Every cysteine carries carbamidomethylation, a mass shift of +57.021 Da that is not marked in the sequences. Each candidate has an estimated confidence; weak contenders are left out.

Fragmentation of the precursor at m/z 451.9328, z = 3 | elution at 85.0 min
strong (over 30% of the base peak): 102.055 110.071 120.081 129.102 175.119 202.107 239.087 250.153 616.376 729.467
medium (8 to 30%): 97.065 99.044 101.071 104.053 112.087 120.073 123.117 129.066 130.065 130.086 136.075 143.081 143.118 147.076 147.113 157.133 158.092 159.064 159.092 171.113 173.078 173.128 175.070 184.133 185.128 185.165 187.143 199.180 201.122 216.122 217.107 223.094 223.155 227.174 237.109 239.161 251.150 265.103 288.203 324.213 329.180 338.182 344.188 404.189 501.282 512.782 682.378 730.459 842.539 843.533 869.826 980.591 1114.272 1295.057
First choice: SSTVHILSQLLR [0.99]
PTMs: none | Elemental formula: C59H104N18O18 | Theoretical neutral mass: 1352.7776 Da | Cleavages seen: 6 of 11 | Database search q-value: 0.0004 | Order not shown by the fragments: T3-H5, S8-L10
Ions assigned: 101.071 Q immonium; 110.071 H immonium; 112.087 R-NH3 immonium; 147.076 a2; 158.092 y1-NH3; 175.070 b2; 175.119 y1; 288.203 y2; 329.180 internal-LSQ; 338.182 internal-TVH; 616.376 y5; 729.467 y6; 842.539 y7

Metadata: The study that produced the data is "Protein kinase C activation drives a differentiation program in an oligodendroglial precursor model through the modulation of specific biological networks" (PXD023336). The sample is from Homo sapiens. Sample conditions: strain: MO3.13 oligodendroglial cell line; material: cells; treatment: untreated control; medium: DMEM high glucose with 10% FBS. The protease used was trypsin. Spectra from Q Exactive, fragmentation method HCD.